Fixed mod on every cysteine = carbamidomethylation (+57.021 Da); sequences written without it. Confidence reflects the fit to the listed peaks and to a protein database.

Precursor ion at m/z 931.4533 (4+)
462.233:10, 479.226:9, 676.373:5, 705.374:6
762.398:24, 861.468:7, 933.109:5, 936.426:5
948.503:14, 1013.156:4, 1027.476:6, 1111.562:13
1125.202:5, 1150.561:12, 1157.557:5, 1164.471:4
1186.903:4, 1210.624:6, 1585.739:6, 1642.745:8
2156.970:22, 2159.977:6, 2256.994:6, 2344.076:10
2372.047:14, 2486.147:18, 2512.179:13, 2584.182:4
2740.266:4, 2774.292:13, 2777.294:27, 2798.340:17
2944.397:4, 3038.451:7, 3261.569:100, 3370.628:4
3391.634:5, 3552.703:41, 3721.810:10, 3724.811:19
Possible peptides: {"AVYQPQPHPQPPPYGHCVTDSGVVYSVGMQWLK": "high, 90%"}
Mods: only the fixed ones
Molecular formula: C170H248N44O47S2
Monoisotopic mass: 3721.7810 Da
Share of listed intensity explained: 46%
Organism: Homo sapiens
Measured neutral mass: 3721.784 Da
Peptide ends: one end was not made by the enzyme
Residues the ladder does not order: A1-V2, Y3-Q4, P5-V18, T19-V23, M29-K33
Identified fragments: y5 = 705.37, y6 = 762.40, y7 = 861.47, y8 = 948.50, y9 = 1111.56, y10 = 1210.62, y29 = 3261.57, y31 = 3552.70, b4 = 462.23, b18²⁺ = 1027.48, b27-NH3 = 2944.40

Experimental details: The origin of the sample is Homo sapiens. Proteolysis: trypsin. Acquisition was done on timsTOF Pro. These are deconvoluted peaks, so an ion of higher charge, the precursor included, can appear at its 1+ m/z.